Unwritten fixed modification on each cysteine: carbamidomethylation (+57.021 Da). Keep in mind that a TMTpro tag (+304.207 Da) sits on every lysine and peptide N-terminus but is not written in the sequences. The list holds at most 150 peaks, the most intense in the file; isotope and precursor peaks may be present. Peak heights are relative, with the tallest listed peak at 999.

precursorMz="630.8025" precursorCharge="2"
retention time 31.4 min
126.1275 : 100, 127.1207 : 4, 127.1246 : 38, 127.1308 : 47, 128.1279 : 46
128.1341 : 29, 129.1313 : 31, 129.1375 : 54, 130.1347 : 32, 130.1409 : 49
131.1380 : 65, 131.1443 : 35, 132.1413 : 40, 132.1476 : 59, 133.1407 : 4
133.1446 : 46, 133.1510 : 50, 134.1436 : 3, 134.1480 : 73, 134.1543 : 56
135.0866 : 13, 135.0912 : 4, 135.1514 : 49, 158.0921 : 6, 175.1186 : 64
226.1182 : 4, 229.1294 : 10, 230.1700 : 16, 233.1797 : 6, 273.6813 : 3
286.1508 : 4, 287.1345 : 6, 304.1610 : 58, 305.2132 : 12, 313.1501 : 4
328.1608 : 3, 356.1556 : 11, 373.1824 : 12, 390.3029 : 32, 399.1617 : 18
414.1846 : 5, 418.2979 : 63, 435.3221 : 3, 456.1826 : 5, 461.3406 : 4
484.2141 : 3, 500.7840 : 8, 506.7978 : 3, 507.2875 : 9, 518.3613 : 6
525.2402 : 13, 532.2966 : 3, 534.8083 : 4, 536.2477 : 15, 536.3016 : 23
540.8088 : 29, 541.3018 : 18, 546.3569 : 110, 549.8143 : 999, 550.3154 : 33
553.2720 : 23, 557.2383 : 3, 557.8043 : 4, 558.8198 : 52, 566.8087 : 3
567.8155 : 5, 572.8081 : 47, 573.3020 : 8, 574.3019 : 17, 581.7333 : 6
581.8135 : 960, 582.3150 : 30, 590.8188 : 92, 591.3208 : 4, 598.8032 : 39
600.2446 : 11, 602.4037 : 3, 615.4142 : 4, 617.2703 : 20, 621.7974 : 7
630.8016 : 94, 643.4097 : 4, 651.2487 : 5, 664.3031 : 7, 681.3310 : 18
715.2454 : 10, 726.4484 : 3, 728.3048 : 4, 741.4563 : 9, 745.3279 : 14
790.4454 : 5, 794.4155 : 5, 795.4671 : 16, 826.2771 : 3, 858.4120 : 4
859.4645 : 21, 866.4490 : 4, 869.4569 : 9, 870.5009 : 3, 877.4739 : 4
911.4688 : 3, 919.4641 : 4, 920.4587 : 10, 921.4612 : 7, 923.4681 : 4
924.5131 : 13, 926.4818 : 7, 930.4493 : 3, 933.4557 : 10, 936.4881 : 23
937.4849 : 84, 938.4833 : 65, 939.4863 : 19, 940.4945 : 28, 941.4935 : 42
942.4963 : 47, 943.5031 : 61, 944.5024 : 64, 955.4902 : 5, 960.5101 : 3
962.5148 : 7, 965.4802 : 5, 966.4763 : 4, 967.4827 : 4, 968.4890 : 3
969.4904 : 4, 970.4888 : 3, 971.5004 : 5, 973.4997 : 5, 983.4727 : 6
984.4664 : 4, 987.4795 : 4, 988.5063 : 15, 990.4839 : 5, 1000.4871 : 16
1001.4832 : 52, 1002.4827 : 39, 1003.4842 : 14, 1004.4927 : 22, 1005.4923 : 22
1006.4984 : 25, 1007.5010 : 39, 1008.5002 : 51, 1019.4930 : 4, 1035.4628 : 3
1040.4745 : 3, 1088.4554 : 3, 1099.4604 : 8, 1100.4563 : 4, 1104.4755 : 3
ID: IQPM[+15.9949]S[+79.9663]ER [secure]
PTMs: oxidation on M4 and phosphorylation on S5
Theoretical neutral mass: 1259.5906 Da
Mass error: -0.1 ppm
Cleavages seen: 6 of 6
Species: Homo sapiens
Neutral mass: 1259.590 Da
Residues the ladder does not order: none
Ions assigned: reporter ion 126.1275; reporter ion 127.1207; reporter ion 127.1246; reporter ion 127.1308; reporter ion 128.1279; reporter ion 128.1341; reporter ion 129.1313; reporter ion 129.1375; reporter ion 130.1347; reporter ion 130.1409; reporter ion 131.1380; reporter ion 131.1443; reporter ion 132.1413; reporter ion 132.1476; reporter ion 133.1407; reporter ion 133.1446; reporter ion 133.1510; reporter ion 134.1436; reporter ion 134.1480; reporter ion 134.1543; reporter ion 135.1514; y(1)-NH3 158.0921; y(1) 175.1186; int. QP 226.1182; y(2)-H2O 286.1508; y(2)-NH3 287.1345; y(2) 304.1610; intact tag 305.2132; y(3)-H3PO4 373.1824; a(1) 390.3029; b(1) 418.2979; a(2) 518.3613; b(2) 546.3569; parent-H3PO4²⁺ 581.8135; parent-H3PO4²⁺ isotope 582.3150; parent-CH4SO²⁺ 598.8032; a(3) 615.4142; y(5)-H3PO4 617.2703; parent-H2O²⁺ 621.7974; parent²⁺ 630.8016; b(3) 643.4097; y(5)-CH4SO 651.2487; y(5) 715.2454; b(4)-CH4SO 726.4484; y(6)-H3PO4 745.3279; b(4) 790.4454; y(6)-NH3 826.2771; b(5)-H3PO4 859.4645; b(6)-H3PO4 988.5063

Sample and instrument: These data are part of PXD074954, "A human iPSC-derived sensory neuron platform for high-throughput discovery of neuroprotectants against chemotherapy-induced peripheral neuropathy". The biological source of the sample is Homo sapiens. The sample: run type: fraction series; extract: Fe-NTA phosphopeptide enrichment; fraction: 14. Proteolysis was carried out with trypsin. MS/MS on Orbitrap Ascend, fragmentation by HCD.